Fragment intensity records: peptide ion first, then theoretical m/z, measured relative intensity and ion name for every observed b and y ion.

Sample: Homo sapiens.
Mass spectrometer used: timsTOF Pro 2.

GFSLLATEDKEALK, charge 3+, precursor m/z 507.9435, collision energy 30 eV
260.197;0.769 = y2
292.129;0.104 = b3
331.234;0.569 = y3
416.724;0.125 = y7 2+
460.277;0.463 = y4
467.248;0.711 = y8 2+
502.767;0.371 = y9 2+
559.309;0.736 = y10 2+
588.372;0.147 = y5
615.851;0.267 = y11 2+
659.367;1.000 = y12 2+
703.398;0.409 = y6
832.441;0.313 = y7
933.489;0.207 = y8
1004.526;0.169 = y9
1117.610;0.147 = y10

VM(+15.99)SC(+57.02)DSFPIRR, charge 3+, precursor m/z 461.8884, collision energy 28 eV
388.232;0.882 = y6 2+
445.746;0.409 = y7 2+
525.761;0.585 = y8 2+
541.357;0.415 = y4
569.277;1.000 = y9 2+
642.795;0.979 = y10 2+
688.425;0.246 = y5
696.233;0.219 = b6
775.457;0.318 = y6
1137.547;0.217 = y9

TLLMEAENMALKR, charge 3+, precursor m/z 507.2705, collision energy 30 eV
309.691;0.583 = y5 2+
328.223;0.700 = b3
416.298;0.446 = y3
459.264;0.342 = b4
466.753;0.554 = y8 2+
487.335;0.384 = y4
531.274;0.189 = y9 2+
596.794;0.495 = y10 2+
618.376;0.534 = y5
653.336;1.000 = y11 2+
732.419;0.550 = y6
861.461;0.661 = y7
932.498;0.430 = y8
1033.469;0.182 = b9
1061.541;0.401 = y9
1192.581;0.293 = y10

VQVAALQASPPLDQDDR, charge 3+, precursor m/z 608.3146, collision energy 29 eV
469.277;0.500 = b5
478.228;1.000 = y8 2+
533.231;0.682 = y4
648.258;0.575 = y5
710.420;0.725 = b7
858.395;0.206 = y7
868.489;0.450 = b9
955.448;0.431 = y8